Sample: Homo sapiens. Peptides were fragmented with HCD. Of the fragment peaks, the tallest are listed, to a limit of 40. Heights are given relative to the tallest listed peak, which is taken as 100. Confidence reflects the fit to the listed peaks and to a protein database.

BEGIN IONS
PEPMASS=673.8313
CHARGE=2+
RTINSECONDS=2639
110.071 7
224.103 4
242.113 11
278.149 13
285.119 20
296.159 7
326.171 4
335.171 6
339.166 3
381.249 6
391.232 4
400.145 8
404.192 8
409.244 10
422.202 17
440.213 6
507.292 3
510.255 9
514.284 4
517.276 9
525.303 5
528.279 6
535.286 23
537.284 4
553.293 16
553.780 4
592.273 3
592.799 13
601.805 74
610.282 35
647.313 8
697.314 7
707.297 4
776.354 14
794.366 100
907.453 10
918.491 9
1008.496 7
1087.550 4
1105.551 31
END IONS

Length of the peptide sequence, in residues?
Number of residues: 13.

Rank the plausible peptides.
SGPPTIPSPLDHE [secure]

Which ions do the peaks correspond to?
y2 at 285.119; y3 at 400.145; y5 at 610.282; y6 at 697.314; y7 at 794.366; y8 at 907.453; y9 at 1008.496; y10 at 1105.551; y11^2 at 601.805; b3 at 242.113; b4 at 339.166; b5 at 440.213; b6 at 553.293; y5-H2O at 592.273; y7-H2O at 776.354; y11-H2O^2 at 592.799; b3-H2O at 224.103; b5-H2O at 422.202; b6-H2O at 535.286; a6 at 525.303; int. PPT-H2O at 278.149; int. PPT at 296.159; int. PLD at 326.171; int. PPTI at 409.244; int. PSPLD at 510.255; int. PSPLDH at 647.313; immonium H at 110.071

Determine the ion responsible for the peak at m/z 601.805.
What appears at m/z 601.805 is y11^2, namely the last 11 residues (PPTIPSPLDHE), charge 2+.

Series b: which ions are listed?
b3, b4, b5 and b6.

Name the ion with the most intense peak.
It is y7 at m/z 794.366: the last 7 residues (PSPLDHE), charge 1+.